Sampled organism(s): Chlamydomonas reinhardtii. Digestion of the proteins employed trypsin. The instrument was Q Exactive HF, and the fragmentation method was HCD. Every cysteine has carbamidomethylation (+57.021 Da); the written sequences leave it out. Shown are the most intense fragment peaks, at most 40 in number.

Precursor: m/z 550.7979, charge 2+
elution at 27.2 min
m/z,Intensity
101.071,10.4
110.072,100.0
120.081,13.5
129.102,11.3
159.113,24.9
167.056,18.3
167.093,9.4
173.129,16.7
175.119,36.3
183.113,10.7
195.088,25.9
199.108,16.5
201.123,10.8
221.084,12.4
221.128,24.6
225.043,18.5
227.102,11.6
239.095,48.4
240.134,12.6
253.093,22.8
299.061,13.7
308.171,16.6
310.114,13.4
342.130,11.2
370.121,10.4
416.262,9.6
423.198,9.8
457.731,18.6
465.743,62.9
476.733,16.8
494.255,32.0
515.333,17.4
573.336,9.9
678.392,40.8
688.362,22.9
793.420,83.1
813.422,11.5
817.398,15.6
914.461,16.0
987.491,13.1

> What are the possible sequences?
LGHDYVQLR (0.99)

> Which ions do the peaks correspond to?
101.071 -> imm. Q | 110.072 -> imm. H | 167.093 -> internal GH-CO | 175.119 -> y1 | 195.088 -> internal GH | 253.093 -> internal HD | 308.171 -> b3 | 310.114 -> internal GHD | 416.262 -> y3 | 423.198 -> b4 | 465.743 -> y7^2 | 494.255 -> y8^2 | 515.333 -> y4 | 678.392 -> y5 | 793.420 -> y6 | 987.491 -> y8

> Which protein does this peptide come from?
Calcium-transporting ATPase (CHLRE_02g145100v5, A0A2K3E3U6), residues 455 to 463.

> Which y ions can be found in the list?
y1, y3, y4, y5, y6, y7 and y8.

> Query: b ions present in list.
b3 and b4.

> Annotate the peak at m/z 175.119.
The peak at m/z 175.119 is the ion y1, which here means the last residue (R), charge 1+.